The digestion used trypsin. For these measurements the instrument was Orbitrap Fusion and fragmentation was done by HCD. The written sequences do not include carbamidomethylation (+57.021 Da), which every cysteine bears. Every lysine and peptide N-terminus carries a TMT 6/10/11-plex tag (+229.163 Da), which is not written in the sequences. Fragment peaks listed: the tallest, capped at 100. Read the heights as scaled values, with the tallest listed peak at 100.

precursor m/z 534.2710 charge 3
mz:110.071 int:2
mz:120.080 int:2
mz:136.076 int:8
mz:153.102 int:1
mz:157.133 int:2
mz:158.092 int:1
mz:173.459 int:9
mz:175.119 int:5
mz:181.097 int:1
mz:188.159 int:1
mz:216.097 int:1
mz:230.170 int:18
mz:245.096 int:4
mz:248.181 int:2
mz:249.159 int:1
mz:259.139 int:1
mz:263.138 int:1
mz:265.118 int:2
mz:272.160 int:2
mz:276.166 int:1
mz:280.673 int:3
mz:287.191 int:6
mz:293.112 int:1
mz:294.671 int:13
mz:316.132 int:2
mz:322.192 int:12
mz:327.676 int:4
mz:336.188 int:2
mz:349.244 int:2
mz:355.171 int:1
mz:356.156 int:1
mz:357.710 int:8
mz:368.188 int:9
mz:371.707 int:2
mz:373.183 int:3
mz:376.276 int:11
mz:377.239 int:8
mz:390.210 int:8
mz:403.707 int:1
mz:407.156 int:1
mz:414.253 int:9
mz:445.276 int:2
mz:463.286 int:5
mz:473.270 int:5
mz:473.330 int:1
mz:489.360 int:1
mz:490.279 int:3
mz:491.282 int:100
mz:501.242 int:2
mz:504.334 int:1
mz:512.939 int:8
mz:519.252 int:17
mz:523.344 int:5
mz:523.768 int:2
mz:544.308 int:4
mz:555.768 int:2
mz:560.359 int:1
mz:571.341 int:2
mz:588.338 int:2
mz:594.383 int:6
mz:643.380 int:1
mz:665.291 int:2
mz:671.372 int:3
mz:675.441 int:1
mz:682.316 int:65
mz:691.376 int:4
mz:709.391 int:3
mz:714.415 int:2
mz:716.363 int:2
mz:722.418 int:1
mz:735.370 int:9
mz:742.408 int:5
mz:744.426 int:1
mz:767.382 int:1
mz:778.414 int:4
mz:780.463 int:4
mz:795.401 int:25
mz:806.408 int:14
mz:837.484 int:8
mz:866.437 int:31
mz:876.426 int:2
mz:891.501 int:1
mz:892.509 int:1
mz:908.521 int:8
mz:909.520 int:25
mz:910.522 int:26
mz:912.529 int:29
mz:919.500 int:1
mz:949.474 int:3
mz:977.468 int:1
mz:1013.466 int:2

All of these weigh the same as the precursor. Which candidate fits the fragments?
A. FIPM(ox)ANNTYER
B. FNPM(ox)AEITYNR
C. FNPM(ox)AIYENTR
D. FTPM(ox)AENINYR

Best fit: C
b and y ions with a match: 4 for A, 10 for B, 15 for C and 2 for D.

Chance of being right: 99%
Peak labels: 120.08 -> imm. F, 136.08 -> imm. Y, 158.09 -> y1-NH3, 175.12 -> y1, 216.10 -> internal NT, 230.17 -> whole tag, 245.10 -> internal PM(ox), 259.14 -> y2-NH3, 265.12 -> internal YE-CO, 276.17 -> y2, 293.11 -> internal YE, 316.13 -> internal PM(ox)A, 349.24 -> a1, 373.18 -> y3-NH3, 377.24 -> b1, 390.21 -> y3, 407.16 -> internal YEN, 463.29 -> a2, 473.27 -> b2-H2O, 491.28 -> b2, 501.24 -> y4-H2O, 512.94 -> parent-CH4SO^3, 519.25 -> y4, 523.77 -> y9-CH4SO^2, 555.77 -> y9^2, 588.34 -> b3, 665.29 -> y5-NH3, 671.37 -> b4-CH4SO, 682.32 -> y5, 735.37 -> b4, 742.41 -> b5-CH4SO, 778.41 -> a5, 795.40 -> y6, 806.41 -> b5, 866.44 -> y7, 891.50 -> a6, 919.50 -> b6, 949.47 -> y8-CH4SO, 1013.47 -> y8